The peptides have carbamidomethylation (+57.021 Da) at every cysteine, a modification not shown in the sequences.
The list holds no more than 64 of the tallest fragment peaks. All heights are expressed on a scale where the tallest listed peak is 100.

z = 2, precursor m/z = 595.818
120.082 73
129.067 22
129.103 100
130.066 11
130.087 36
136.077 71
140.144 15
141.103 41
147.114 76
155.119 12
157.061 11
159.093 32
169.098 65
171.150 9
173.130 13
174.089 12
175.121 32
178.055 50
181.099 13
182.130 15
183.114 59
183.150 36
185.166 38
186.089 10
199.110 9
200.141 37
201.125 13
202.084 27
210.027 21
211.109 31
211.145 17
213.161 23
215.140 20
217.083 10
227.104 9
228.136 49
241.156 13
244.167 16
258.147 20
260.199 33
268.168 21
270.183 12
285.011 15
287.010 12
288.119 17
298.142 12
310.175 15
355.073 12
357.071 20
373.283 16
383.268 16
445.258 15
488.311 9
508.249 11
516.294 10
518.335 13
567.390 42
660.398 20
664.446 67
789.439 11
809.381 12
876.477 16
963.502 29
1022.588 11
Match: LNSSETADLLK, 99%
Mods: none | Chemical formula: C50H87N13O20 | Calculated monoisotopic mass: 1189.6190 Da | Protein: TATA element modulatory factor (TMF1, P82094) | Position in protein: 539-549 | Measured neutral mass: 1189.621 Da | Order not shown by the fragments: L1-N2, T6-A7
Ions assigned: y1-H2O = 129.103; y1-NH3 = 130.087; y1 = 147.114; a2 = 200.141; b2-NH3 = 211.109; b2 = 228.136; y2 = 260.199; int(TAD) = 288.119; b3-NH3 = 298.142; y3 = 373.283; y4 = 488.311; y6 = 660.398; y7 = 789.439; y8 = 876.477; y9 = 963.502

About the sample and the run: Organism of origin: Homo sapiens. Proximity-labelling proteomics to find proteins interacting with the Kv1.3 potassium channel in Jurkat T cells. TurboID was fused to the N or C terminus of Kv1.3, or to a C-terminal fusion lacking the PDZ-binding motif, and stably expressed. Biotinylated proteins (streptavidin pull-down) and whole-cell proteomes were compared with untransduced control cells (n=3 per group). Experimental condition: strain: Jurkat clone E6-1; material: cells; medium: RPMI-1640 with 10% FBS. The peptides come from proteins digested with trypsin. Note that the instrument was Q Exactive. Fragment peaks have been charge-reduced to 1+ wherever their charge could be determined.